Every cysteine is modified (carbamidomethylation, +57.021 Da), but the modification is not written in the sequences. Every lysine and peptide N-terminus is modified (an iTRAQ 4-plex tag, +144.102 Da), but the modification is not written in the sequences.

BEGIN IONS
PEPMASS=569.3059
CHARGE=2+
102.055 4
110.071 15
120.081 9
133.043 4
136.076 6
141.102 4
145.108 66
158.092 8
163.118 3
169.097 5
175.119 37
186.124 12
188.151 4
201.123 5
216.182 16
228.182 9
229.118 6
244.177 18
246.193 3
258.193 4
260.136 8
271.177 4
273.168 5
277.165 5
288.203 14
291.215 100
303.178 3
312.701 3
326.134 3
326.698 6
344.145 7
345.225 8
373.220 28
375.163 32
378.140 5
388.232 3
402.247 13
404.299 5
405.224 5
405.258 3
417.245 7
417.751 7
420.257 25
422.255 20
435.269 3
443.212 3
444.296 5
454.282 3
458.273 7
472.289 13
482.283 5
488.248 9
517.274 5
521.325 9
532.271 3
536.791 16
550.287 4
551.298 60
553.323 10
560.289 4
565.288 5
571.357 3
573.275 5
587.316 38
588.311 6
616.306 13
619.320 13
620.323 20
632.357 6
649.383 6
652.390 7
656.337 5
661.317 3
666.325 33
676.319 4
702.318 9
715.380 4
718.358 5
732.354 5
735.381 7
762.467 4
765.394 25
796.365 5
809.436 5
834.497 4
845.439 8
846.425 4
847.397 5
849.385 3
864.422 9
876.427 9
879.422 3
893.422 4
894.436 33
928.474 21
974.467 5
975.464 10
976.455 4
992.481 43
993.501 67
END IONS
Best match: VEVDMEK - 0.99
Modified residues: only the fixed ones; Elemental formula: C43[13C]6H84N10[15N]2O16S; Calculated mass: 1136.5991 Da; Matched intensity: 44%; Cleavages seen: 6 of 6
Interpreted peaks:
| m/z | ion |
|---|---|
| 102.055 | imm. E |
| 145.108 | tag ion |
| 216.182 | a1 |
| 244.177 | b1 |
| 291.215 | y1 |
| 326.134 | internal EVD-18 |
| 344.145 | internal EVD |
| 345.225 | a2 |
| 373.220 | b2 |
| 402.247 | y2-18 |
| 420.257 | y2 |
| 444.296 | a3 |
| 454.282 | b3-18 |
| 472.289 | b3 |
| 551.298 | y3 |
| 587.316 | b4 |
| 666.325 | y4 |
| 718.358 | b5 |
| 765.394 | y5 |
| 847.397 | b6 |
| 876.427 | y6-18 |
| 894.436 | y6 |

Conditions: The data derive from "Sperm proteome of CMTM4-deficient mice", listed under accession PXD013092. Sample from Mus musculus. Sample conditions: material: sperm; itraq mix: Cmtm4 knockout and wild type. The digest was prepared with trypsin. What were the spectra measured on? Q Exactive.